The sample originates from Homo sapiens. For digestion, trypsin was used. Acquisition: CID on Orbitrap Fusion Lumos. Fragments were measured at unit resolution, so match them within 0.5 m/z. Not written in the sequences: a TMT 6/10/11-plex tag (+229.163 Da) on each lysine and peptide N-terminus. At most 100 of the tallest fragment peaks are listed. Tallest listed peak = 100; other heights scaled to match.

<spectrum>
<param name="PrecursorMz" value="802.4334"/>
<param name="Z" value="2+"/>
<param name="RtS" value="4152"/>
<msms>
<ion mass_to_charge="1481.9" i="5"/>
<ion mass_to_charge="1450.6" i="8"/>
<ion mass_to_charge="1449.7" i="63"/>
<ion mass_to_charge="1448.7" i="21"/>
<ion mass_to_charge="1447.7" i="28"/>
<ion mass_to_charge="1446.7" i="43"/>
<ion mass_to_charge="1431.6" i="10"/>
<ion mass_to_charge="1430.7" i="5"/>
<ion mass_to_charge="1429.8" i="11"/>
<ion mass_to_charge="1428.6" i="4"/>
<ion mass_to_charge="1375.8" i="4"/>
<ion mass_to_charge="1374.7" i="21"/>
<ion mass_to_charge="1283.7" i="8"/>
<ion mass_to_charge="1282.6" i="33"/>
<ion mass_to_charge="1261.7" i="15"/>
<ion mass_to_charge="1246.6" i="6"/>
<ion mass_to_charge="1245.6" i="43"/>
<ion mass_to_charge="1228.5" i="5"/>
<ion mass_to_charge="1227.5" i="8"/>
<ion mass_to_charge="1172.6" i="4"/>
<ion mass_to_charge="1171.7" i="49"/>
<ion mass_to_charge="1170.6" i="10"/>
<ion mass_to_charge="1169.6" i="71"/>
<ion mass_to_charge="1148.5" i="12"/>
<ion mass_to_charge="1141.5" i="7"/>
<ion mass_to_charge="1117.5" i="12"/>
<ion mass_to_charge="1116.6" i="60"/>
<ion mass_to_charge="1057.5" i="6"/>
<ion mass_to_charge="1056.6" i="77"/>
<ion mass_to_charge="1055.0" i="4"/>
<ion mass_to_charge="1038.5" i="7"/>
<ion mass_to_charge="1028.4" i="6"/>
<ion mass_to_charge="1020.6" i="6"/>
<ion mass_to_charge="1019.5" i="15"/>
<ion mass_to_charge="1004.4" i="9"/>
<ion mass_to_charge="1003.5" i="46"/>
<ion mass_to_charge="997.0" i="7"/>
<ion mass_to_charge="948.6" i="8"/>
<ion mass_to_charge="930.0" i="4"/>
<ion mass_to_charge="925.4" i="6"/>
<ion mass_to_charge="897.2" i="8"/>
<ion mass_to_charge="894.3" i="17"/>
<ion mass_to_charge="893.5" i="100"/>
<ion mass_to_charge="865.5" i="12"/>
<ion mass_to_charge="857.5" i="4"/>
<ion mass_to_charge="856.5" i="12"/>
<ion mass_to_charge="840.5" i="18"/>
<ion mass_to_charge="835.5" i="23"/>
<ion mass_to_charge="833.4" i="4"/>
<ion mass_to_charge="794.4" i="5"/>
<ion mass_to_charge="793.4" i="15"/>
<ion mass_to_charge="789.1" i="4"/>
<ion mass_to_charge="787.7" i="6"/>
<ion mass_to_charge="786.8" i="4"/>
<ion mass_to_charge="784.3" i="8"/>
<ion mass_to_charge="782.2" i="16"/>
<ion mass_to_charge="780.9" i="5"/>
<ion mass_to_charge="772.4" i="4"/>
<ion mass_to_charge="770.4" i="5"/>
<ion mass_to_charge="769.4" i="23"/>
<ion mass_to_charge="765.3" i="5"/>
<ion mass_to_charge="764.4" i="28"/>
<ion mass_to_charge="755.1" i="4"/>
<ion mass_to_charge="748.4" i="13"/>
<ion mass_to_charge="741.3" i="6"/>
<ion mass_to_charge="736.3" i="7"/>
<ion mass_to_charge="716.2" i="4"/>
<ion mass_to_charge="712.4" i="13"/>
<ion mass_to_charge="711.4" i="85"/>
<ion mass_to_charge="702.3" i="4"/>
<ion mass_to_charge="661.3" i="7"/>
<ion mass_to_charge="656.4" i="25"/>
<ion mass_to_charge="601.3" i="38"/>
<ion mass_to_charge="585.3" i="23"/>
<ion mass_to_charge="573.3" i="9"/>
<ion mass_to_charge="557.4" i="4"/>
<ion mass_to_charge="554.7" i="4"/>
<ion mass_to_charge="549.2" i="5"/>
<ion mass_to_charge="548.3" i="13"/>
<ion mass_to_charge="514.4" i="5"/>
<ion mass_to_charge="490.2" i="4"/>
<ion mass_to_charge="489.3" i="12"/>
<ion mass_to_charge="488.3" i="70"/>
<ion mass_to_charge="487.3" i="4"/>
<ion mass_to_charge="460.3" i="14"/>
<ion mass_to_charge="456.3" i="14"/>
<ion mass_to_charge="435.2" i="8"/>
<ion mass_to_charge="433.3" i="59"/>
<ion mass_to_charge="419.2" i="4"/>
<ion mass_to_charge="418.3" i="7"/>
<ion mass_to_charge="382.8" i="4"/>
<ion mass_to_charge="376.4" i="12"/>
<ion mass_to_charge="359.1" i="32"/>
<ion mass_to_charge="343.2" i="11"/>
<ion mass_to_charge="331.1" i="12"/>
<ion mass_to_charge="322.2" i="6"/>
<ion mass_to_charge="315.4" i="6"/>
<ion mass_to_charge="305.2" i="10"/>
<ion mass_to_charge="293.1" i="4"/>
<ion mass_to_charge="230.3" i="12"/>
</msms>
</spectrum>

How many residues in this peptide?
10 residues long.

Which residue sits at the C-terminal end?
That is arginine (R).

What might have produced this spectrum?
{"EEIYEYIIFR": "99%"}

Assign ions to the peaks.
305.2	y2-NH3
322.2	y2
331.1	a1
359.1	b1
418.3	y3-NH3
435.2	y3
460.3	a2
488.3	b2
489.3	b2 iso1
548.3	y4
549.2	y4 iso1
573.3	a3
601.3	b3
711.4	y5
712.4	y5 iso1
764.4	b4
765.3	b4 iso1
793.4	precursor-H2O^2
840.5	y6
865.5	a5
893.5	b5
894.3	b5 iso1
1003.5	y7
1004.4	y7 iso1
1038.5	b6-H2O
1056.6	b6
1057.5	b6 iso1
1116.6	y8
1117.5	y8 iso1
1169.6	b7
1170.6	b7 iso1
1245.6	y9
1246.6	y9 iso1
1282.6	b8
1283.7	b8 iso1
1429.8	b9
1430.7	b9 iso1

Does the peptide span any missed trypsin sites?
Missed cleavages: none.